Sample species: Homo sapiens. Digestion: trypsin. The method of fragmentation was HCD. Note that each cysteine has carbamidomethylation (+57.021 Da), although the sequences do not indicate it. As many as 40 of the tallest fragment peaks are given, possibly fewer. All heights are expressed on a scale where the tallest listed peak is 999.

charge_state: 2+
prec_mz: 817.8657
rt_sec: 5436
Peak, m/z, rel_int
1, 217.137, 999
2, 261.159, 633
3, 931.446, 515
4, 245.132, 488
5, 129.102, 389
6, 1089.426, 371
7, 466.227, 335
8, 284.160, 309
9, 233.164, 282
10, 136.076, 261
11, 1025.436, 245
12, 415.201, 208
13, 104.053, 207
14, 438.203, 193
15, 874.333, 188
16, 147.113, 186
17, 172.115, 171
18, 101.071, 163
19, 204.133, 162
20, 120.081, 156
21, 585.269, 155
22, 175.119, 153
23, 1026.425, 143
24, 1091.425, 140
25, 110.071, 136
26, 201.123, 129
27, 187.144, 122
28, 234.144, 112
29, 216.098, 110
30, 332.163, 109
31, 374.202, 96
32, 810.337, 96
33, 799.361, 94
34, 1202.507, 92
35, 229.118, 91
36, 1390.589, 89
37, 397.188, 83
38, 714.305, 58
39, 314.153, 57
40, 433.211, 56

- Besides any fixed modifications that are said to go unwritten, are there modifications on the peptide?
  Yes. Present: oxidation on M12.

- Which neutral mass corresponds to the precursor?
  1633.717 Da [(m/z − 1.00728) × 2].

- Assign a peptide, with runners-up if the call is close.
  MLSTLSQCEFSM[Oxidation]GK
Match confidence: confident, 99%
Other contenders: -

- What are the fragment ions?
  101.071: imm. Q; 104.053: imm. M; 120.081: imm. F; 129.102: y1-H2O; 147.113: y1; 201.123: int(LS); 204.133: y2; 216.098: int(SQ); 217.137: a2; 245.132: b2; 314.153: b3-H2O; 332.163: b3; 374.202: y4-CH4SO; 415.201: b4-H2O; 433.211: b4; 438.203: y4; 585.269: y5; 714.305: y6; 810.337: y7-CH4SO; 874.333: y7; 1025.436: y9-CH4SO; 1089.426: y9; 1202.507: y10; 1390.589: y12

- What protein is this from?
  THO complex subunit 7 (THOC7, Q6I9Y2), residues 53 to 66.

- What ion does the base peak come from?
  For m/z 217.137, the assignment is a2: the first 2 residues (ML), charge 1+, minus CO.

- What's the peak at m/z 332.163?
  The peak at m/z 332.163 is assigned to b3, which represents the first 3 residues (MLS), charge 1+.

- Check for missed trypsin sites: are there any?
  It has none.